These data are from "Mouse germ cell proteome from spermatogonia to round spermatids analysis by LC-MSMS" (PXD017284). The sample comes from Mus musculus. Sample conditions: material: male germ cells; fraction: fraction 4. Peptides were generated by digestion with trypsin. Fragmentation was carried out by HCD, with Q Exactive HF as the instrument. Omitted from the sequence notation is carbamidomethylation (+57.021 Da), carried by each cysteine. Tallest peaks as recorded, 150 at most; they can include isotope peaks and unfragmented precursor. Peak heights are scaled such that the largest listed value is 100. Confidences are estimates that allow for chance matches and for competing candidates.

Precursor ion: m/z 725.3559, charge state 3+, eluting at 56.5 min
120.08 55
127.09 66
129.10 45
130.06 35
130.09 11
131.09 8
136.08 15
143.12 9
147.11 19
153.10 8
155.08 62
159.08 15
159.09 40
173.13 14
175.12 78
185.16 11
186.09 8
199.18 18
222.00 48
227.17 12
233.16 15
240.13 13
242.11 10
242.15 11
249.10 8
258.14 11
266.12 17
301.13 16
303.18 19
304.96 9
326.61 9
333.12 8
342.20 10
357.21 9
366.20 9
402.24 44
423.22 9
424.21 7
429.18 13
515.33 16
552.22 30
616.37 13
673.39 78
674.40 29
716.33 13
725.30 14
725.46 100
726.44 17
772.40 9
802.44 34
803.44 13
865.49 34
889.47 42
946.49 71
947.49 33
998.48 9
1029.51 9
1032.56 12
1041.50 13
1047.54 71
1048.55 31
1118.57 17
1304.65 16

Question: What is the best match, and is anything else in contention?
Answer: {"GPSSIYHQWATGSEGTLVQR": "99%"}

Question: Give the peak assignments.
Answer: 175.12 [y1] | 303.18 [y2] | 402.24 [y3] | 515.33 [y4] | 616.37 [y5] | 673.39 [y6] | 802.44 [y7] | 889.47 [y8] | 946.49 [y9] | 1047.54 [y10] | 1118.57 [y11] | 1304.65 [y12] | 155.08 [b2] | 242.11 [b3] | 127.09 [a2] | 159.08 [internal TG] | 266.12 [internal HQ] | 301.13 [internal YH] | 429.18 [internal YHQ] | 136.08 [immonium Y] | 159.09 [immonium W] | 674.40 [y6 isotope] | 803.44 [y7 isotope] | 947.49 [y9 isotope] | 1048.55 [y10 isotope]

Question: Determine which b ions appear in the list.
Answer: b2 and b3.

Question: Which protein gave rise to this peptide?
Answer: Gem-associated protein 5 (Gemin5, Q8BX17), residues 1140 to 1159.